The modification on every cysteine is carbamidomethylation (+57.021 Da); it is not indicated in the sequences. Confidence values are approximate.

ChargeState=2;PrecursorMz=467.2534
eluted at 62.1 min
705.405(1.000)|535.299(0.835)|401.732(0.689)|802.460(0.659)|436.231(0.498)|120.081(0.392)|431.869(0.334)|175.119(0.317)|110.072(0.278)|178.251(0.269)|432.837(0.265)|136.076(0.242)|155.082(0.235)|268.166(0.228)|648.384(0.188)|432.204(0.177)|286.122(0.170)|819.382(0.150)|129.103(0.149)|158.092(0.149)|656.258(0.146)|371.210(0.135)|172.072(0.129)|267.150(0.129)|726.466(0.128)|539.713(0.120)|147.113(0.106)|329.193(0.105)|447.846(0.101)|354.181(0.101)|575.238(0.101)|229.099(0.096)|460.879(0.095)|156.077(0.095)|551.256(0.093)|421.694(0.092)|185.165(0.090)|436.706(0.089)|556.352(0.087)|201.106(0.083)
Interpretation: MPGIVGFGR (99%)
Theoretical neutral mass: 932.4902 Da | Bond coverage: 6 of 8 | Termini: one end was not made by the enzyme | Stretches of unproven order: G6-G8
Assignments:
175.119  y1 +R
436.231  y4 +GFG
535.299  y5 +V
648.384  y6 +I
705.405  y7 +G
802.460  y8 +P
401.732  y8++
229.099  b2 +MP
286.122  b3 +G
158.092  y1-NH3
201.106  a2
155.082  internal-PG
268.166  internal-PGI
120.081  F immonium

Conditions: Organism: Moorella thermoacetica ATCC 39073. Sample details: strain: ATCC 39073. The sample was digested using trypsin. Mass spectrometer: Orbitrap Fusion Lumos. Fragmentation method: HCD.